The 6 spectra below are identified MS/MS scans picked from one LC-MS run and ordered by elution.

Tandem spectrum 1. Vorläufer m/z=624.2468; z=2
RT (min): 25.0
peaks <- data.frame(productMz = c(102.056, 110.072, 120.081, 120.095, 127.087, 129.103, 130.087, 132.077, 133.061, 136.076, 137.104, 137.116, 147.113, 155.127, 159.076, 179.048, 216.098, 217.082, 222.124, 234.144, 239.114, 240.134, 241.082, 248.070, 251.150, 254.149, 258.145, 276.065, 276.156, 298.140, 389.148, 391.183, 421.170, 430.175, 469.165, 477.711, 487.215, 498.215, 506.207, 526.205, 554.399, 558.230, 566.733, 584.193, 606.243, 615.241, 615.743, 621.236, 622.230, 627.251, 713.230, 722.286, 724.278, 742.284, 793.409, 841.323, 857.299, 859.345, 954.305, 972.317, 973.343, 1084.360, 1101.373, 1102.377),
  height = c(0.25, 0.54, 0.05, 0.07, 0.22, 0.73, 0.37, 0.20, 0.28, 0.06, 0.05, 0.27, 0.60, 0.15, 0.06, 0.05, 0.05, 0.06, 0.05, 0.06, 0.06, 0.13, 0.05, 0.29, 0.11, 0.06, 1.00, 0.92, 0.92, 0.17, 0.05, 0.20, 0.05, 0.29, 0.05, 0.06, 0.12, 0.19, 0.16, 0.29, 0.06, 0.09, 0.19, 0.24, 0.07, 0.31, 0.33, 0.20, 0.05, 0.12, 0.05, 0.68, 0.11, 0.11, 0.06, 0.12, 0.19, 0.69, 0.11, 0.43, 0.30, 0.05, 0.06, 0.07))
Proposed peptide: N(deam)C(cam)IHTDDDEK, 0.99
Assignments: 147.113 = y_1 | 276.156 = y_2 | 391.183 = y_3 | 506.207 = y_4 | 621.236 = y_5 | 722.286 = y_6 | 859.345 = y_7 | 430.175 = y_7++ | 566.733 = y_9++ | 276.065 = b_2 | 389.148 = b_3 | 526.205 = b_4 | 627.251 = b_5 | 742.284 = b_6 | 857.299 = b_7 | 1101.373 = b_9 | 129.103 = y_1-H2O | 130.087 = y_1-NH3 | 258.145 = y_2-H2O | 841.323 = y_7-H2O | 421.170 = y_7-H2O++ | 477.711 = y_8-H2O++ | 558.230 = y_9-NH3++ | 724.278 = b_6-H2O | 1084.360 = b_9-NH3 | 248.070 = a_2 | 498.215 = a_4 | 615.241 = parent-H2O++ | 615.743 = parent-NH3++ | 217.082 = internal-TD | 239.114 = internal-HT | 251.150 = internal-IH | 469.165 = internal-HTDD | 102.056 = imm E | 110.072 = imm H | 1102.377 = b_9 13C

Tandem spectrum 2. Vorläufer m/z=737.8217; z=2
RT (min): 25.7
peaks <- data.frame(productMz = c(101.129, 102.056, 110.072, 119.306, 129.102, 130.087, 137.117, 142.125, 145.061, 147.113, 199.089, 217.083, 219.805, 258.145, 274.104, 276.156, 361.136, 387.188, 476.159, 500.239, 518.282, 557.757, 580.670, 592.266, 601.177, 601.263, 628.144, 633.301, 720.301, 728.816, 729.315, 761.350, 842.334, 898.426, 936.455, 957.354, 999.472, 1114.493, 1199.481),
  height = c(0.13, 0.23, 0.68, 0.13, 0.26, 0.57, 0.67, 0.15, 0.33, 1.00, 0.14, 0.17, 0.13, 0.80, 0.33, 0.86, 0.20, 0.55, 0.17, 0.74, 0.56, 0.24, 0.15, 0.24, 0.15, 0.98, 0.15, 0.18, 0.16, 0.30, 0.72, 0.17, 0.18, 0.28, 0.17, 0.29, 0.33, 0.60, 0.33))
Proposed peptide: SGESN(deam)THQDIEEK, 0.99
Assignments: 147.113 = y_1 | 276.156 = y_2 | 518.282 = y_4 | 633.301 = y_5 | 898.426 = y_7 | 999.472 = y_8 | 500.239 = y_8++ | 1114.493 = y_9 | 557.757 = y_9++ | 601.263 = y_10++ | 145.061 = b_2 | 274.104 = b_3 | 361.136 = b_4 | 476.159 = b_5 | 842.334 = b_8 | 957.354 = b_9 | 1199.481 = b_11 | 129.102 = y_1-H2O | 130.087 = y_1-NH3 | 258.145 = y_2-H2O | 387.188 = y_3-H2O | 592.266 = y_10-H2O++ | 728.816 = parent-H2O++ | 217.083 = internal-ES | 102.056 = imm E | 110.072 = imm H

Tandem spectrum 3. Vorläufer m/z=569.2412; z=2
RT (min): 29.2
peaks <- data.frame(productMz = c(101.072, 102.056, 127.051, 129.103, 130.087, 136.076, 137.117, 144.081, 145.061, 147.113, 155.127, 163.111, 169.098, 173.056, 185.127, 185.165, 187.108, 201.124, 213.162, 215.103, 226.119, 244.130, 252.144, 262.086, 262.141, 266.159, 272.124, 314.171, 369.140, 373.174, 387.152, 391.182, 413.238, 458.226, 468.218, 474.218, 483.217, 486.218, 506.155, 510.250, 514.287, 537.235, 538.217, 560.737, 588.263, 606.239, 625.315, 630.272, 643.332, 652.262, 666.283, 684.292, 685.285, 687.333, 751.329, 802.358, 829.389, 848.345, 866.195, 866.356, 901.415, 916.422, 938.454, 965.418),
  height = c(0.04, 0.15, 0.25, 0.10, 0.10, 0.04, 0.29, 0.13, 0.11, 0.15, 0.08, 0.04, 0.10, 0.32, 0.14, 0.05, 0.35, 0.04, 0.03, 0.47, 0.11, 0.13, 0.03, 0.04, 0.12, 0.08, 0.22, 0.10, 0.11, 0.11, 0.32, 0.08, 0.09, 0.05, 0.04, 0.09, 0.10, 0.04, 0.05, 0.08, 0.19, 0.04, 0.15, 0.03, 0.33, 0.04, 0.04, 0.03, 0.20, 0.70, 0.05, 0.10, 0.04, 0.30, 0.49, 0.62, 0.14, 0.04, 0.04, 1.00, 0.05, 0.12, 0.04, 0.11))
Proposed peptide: GDVDVNM(ox)EDK, 0.99
Assignments: 147.113 = y_1 | 262.141 = y_2 | 391.182 = y_3 | 538.217 = y_4 | 652.262 = y_5 | 751.329 = y_6 | 866.356 = y_7 | 965.418 = y_8 | 483.217 = y_8++ | 173.056 = b_2 | 272.124 = b_3 | 387.152 = b_4 | 486.218 = b_5 | 129.103 = y_1-H2O | 130.087 = y_1-NH3 | 373.174 = y_3-H2O | 474.218 = y_4-CH4SO | 588.263 = y_5-CH4SO | 687.333 = y_6-CH4SO | 802.358 = y_7-CH4SO | 848.345 = y_7-H2O | 369.140 = b_4-H2O | 145.061 = a_2 | 244.130 = a_3 | 458.226 = a_5 | 187.108 = internal-DV-CO | 215.103 = internal-DV | 262.086 = internal-NM(ox) | 314.171 = internal-VDV | 506.155 = internal-NM(ox)ED | 102.056 = imm E

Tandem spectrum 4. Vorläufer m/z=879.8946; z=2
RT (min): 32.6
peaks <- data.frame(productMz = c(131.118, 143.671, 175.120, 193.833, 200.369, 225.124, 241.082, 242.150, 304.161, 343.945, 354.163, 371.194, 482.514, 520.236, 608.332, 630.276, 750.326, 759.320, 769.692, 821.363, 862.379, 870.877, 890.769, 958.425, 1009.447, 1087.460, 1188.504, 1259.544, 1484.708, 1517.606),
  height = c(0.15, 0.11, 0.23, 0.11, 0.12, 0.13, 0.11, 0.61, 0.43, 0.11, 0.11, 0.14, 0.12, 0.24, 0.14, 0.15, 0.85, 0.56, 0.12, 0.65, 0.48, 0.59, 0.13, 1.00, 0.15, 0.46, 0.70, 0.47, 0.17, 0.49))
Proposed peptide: LQQ(deam)EATEHATESEER, 0.99
Assignments: 175.120 = y_1 | 304.161 = y_2 | 520.236 = y_4 | 750.326 = y_6 | 821.363 = y_7 | 958.425 = y_8 | 1087.460 = y_9 | 1188.504 = y_10 | 1259.544 = y_11 | 630.276 = y_11++ | 1517.606 = y_13 | 759.320 = y_13++ | 242.150 = b_2 | 371.194 = b_3 | 1009.447 = b_9 | 225.124 = b_2-NH3 | 354.163 = b_3-NH3 | 870.877 = parent-H2O++

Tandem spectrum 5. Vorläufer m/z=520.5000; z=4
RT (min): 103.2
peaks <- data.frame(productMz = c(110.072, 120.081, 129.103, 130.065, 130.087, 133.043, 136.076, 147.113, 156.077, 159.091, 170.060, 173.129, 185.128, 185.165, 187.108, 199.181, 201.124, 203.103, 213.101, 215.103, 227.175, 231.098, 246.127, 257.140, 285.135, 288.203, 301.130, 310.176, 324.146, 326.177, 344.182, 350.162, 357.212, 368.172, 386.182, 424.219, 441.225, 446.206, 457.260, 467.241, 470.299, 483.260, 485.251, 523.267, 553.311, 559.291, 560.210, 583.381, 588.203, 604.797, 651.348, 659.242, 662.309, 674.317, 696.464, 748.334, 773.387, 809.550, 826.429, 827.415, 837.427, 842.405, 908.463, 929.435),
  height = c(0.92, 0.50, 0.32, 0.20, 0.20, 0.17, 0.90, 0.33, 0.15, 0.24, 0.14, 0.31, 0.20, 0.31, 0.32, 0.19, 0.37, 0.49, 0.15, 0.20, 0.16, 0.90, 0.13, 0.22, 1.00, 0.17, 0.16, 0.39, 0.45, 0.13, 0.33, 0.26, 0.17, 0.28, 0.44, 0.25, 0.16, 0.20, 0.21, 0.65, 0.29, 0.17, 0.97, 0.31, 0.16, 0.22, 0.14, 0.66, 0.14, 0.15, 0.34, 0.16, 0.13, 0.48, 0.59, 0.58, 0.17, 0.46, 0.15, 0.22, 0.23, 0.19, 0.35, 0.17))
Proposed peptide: HFTVVGDDYHAWNINYK, 0.99
Assignments: 147.113 = y_1 | 310.176 = y_2 | 424.219 = y_3 | 651.348 = y_5 | 326.177 = y_5++ | 837.427 = y_6 | 908.463 = y_7 | 523.267 = y_8++ | 604.797 = y_9++ | 662.309 = y_10++ | 748.334 = y_12++ | 285.135 = b_2 | 386.182 = b_3 | 485.251 = b_4 | 129.103 = y_1-H2O | 130.087 = y_1-NH3 | 368.172 = b_3-H2O | 467.241 = b_4-H2O | 257.140 = a_2 | 173.129 = internal-TV-CO | 201.124 = internal-TV | 301.130 = internal-YH | 357.212 = internal-TVVG | 110.072 = imm H | 120.081 = imm F | 136.076 = imm Y | 159.091 = imm W

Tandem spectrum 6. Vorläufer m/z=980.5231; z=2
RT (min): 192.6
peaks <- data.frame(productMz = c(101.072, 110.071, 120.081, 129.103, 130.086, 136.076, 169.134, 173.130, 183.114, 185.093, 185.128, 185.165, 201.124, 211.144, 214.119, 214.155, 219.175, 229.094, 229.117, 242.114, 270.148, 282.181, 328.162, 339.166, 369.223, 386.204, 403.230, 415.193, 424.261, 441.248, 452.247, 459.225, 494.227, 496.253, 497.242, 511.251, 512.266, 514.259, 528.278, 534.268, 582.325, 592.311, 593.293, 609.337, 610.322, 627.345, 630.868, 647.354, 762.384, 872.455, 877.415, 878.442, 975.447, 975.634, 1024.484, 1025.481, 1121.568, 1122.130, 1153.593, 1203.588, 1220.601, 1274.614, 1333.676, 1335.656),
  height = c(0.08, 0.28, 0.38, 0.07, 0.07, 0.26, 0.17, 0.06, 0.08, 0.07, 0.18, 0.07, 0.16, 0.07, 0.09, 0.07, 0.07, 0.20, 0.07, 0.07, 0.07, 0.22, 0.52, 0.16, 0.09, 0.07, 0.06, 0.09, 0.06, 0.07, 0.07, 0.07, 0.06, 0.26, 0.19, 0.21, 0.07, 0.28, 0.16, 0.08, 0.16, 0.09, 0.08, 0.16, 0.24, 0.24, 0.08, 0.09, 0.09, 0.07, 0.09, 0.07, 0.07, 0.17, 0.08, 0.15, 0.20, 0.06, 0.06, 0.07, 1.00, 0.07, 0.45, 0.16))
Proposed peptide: ISVNNVLPVFDN(deam)LMQQK, 0.99
Assignments: 403.230 = y_3 | 534.268 = y_4 | 647.354 = y_5 | 762.384 = y_6 | 877.415 = y_7 | 1024.484 = y_8 | 1220.601 = y_10 | 1333.676 = y_11 | 201.124 = b_2 | 528.278 = b_5 | 627.345 = b_6 | 129.103 = y_1-H2O | 130.086 = y_1-NH3 | 386.204 = y_3-NH3 | 1203.588 = y_10-NH3 | 183.114 = b_2-H2O | 282.181 = b_3-H2O | 511.251 = b_5-NH3 | 609.337 = b_6-H2O | 610.322 = b_6-NH3 | 173.130 = a_2 | 211.144 = internal-LP | 214.119 = internal-VN | 229.094 = internal-NN | 229.117 = internal-N(deam)L | 328.162 = internal-VNN | 415.193 = internal-SVNN | 441.248 = internal-NNVL | 459.225 = internal-PVFD | 101.072 = imm Q | 120.081 = imm F

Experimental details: Source organism: Homo sapiens. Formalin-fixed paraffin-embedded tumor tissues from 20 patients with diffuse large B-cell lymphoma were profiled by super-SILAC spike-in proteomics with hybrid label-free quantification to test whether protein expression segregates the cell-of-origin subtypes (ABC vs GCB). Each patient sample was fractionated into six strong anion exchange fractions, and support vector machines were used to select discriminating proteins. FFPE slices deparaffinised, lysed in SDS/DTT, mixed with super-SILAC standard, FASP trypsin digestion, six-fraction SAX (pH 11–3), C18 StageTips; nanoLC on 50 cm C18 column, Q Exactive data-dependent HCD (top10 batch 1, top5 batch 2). Sample details: material: formalin-fixed paraffin-embedded tumor tissue; clinical group: diffuse large B-cell lymphoma; mixed: patient tumor and super-SILAC cell line standard; extract: tryptic peptides, strong anion exchange fractionation. Protease for the digest: trypsin. The fragmentation method was HCD.